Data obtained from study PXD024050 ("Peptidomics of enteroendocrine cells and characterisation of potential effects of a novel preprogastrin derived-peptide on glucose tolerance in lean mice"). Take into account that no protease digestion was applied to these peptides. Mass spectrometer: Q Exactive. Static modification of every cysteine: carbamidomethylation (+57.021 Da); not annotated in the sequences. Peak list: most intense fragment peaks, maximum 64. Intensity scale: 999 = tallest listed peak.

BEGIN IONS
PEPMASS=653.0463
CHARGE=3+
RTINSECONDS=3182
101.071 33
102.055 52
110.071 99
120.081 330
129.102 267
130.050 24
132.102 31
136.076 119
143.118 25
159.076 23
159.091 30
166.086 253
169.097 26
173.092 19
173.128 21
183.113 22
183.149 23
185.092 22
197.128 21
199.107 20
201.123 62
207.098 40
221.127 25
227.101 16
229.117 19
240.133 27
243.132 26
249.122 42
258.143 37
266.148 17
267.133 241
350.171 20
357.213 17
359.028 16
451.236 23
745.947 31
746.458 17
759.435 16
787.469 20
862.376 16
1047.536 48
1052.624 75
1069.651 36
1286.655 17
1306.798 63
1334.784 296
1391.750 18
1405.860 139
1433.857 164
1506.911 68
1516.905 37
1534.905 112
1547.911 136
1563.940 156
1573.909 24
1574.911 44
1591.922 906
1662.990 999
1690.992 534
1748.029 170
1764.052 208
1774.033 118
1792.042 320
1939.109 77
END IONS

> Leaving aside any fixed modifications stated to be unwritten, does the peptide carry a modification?
No, nothing to report.

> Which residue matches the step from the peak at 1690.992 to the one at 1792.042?
Subtraction gives 101.050, which matches the residue mass of threonine (T) (101.048).

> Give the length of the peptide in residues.
Number of residues: 19.

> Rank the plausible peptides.
ATVTALRRTVPPAVTGVTF
Match probability: 99%
Other contenders: n/a

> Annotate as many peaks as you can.
120.081,imm(F)
159.076,int. TG
166.086,y1
169.097,int. PA
173.092,b2
173.128,int. TV-CO
183.113,int. TV-H2O
197.128,int. VP
201.123,int. TV
240.133,int. VTG-H2O
249.122,y2-H2O
258.143,int. VTG
266.148,int. PPA
267.133,y2
357.213,int. VTGV
759.435,b15-NH3++
787.469,b16-H2O++
1052.624,b10-NH3
1069.651,b10
1306.798,a13
1334.784,b13
1405.860,a14
1433.857,b14
1506.911,a15
1516.905,b15-H2O
1534.905,b15
1573.909,b16-H2O
1574.911,b16-NH3
1591.922,b16
1662.990,a17
1690.992,b17
1764.052,a18
1774.033,b18-H2O
1792.042,b18

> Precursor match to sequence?
Calculated m/z: 653.0458; error: +0.7 ppm.

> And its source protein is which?
Fructose-bisphosphate aldolase A (Aldoa, P05064), residues 252 to 270.

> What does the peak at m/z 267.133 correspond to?
The ion y2 accounts for m/z 267.133: the last 2 residues (TF), charge 1+.

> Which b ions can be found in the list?
b2, b10, b13, b14, b15, b16, b17 and b18.